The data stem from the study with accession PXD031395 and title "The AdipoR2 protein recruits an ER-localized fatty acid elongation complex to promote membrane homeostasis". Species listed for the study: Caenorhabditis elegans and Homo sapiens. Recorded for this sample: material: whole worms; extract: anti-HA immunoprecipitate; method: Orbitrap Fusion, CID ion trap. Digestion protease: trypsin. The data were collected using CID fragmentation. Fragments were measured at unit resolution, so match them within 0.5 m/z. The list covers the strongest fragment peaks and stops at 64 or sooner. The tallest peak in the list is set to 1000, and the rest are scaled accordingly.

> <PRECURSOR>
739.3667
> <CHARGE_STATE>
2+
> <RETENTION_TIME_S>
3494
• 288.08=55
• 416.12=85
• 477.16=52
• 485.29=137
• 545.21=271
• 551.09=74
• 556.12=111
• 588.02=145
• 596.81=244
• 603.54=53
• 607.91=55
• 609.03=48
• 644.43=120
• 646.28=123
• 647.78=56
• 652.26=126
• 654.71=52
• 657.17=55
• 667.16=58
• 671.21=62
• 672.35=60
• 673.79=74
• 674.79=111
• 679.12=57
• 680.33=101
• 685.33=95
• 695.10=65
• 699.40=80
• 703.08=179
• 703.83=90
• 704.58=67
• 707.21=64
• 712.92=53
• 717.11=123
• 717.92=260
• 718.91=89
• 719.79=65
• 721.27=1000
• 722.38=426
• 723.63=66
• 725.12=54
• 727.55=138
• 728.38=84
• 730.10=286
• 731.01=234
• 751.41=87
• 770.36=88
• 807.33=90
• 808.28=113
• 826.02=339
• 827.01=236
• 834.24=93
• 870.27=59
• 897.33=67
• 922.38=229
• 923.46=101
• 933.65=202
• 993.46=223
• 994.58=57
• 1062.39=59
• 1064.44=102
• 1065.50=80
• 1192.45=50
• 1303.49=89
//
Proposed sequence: DAVQAADYVEQLR, 99%
Modifications: none
Matched intensity: 29%
Bond coverage: 11 of 12
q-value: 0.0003
Source protein: Secreted protein (CELE_F59B1.2, O61880)
Position in protein: 115-127
Species: Caenorhabditis elegans
Neutral mass: 1476.719 Da
Ions assigned: 288.08 -> y2 | 416.12 -> y3 | 545.21 -> y4 | 644.43 -> y5 | 807.33 -> y6 | 922.38 -> y7 | 993.46 -> y8 | 1064.44 -> y9 | 1192.45 -> y10 | 596.81 -> y10++ | 646.28 -> y11++ | 485.29 -> b5 | 556.12 -> b6 | 671.21 -> b7 | 834.24 -> b8 | 1062.39 -> b10 | 1303.49 -> b12 | 923.46 -> y7 isotope | 994.58 -> y8 isotope | 1065.50 -> y9 isotope